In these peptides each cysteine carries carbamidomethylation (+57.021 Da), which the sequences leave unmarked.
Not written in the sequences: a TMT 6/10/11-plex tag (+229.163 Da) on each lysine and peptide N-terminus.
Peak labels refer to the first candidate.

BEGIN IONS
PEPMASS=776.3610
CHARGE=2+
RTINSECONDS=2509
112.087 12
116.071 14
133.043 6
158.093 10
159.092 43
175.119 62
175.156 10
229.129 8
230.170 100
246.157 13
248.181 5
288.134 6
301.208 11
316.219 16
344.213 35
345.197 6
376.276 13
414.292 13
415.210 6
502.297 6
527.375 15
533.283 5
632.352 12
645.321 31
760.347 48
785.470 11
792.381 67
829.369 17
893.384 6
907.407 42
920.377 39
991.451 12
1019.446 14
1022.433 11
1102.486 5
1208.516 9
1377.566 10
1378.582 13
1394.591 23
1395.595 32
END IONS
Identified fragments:
ion	m/z
y1+ +R	175.12
y2+ +A	246.16
y4+ +TW	533.28
y5+ +V	632.35
y6+ +C	792.38
y7+ +D	907.41
y8+ +D	1022.43
y9+ +W	1208.52
b1+ +N	344.21
b3+ +WD	645.32
b4+ +D	760.35
b5+ +C	920.38
b6+ +V	1019.45
y1-NH3+	158.09
y2-NH3+	229.13
y3-NH3+	415.21
b7-H2O+	1102.49
a1+	316.22
a2+	502.30
a6+	991.45
internal TW	288.13
Imm-R-NH3	112.09
Imm-C(cam)	133.04
Imm-W	159.09
tag ion	230.17
Proposed sequence: NWDDCVTWAR (confident)
Molecular formula: C65[13C]4H99N18[15N]O20S
Bonds covered: 8 of 9
Species: Danio rerio
Observed mass: 1550.707 Da

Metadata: organism=Danio rerio. Recorded for this sample: material: testis; time: 21 days exposure. The digesting enzyme was trypsin. Which instrument? Q Exactive.